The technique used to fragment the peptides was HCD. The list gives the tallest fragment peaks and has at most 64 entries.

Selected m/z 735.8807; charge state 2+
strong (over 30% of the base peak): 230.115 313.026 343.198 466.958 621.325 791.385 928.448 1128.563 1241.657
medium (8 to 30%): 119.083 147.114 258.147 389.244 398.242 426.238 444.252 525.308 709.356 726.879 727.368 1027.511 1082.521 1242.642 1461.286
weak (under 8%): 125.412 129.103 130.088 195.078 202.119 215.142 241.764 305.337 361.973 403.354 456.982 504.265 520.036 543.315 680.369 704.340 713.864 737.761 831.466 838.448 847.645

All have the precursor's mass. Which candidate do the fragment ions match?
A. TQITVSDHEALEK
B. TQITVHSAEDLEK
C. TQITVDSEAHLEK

It's B: TQITVHSAEDLEK.

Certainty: 99%
Assignments:
129.103,y1-H2O
130.088,y1-NH3
147.114,y1
202.119,a2
215.142,internal IT
230.115,b2
258.147,y2-H2O
343.198,b3
389.244,y3
426.238,b4-H2O
444.252,b4
504.265,y4
525.308,b5-H2O
543.315,b5
621.325,y11(2+)
680.369,b6
704.340,y6
726.879,p-H2O(2+)
727.368,p-NH3(2+)
791.385,y7
838.448,b8
928.448,y8
1027.511,y9
1082.521,b10
1128.563,y10
1241.657,y11